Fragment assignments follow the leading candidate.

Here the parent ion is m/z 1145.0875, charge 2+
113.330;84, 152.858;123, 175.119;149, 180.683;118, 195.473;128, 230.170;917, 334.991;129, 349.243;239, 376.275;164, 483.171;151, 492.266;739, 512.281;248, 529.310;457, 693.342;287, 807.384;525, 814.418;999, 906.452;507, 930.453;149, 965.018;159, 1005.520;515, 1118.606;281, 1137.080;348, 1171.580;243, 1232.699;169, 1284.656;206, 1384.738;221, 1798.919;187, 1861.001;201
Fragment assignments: y1 (175.119) | y5 (529.310) | y8 (814.418) | y11 (1171.580) | y12 (1284.656) | b2 (492.266) | b4 (693.342) | b5 (807.384) | b6 (906.452) | b7 (1005.520) | b8 (1118.606) | y5-NH3 (512.281) | a1 (349.243) | whole tag (230.170)
Match: (tmt)-FDSNNVVLIEDNGNPVGTR [0.99]
Elemental formula: C95[13C]4H158N27[15N]O34
Calculated monoisotopic mass: 2288.1600 Da
Mass error: +0.2 ppm
Protein: Large ribosomal subunit protein uL14m (MRPL14, A0A8C0MVN2)
Position in protein: 470-488
Taxon: Canis lupus
Observed mass: 2288.160 Da

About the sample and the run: Organism of origin: Canis lupus familiaris. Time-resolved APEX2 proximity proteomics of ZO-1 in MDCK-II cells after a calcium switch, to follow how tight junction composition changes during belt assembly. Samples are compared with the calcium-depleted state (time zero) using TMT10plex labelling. Conditions of this sample: strain: MDCK-II. The digestion used trypsin. Spectra were acquired on Orbitrap Fusion Lumos.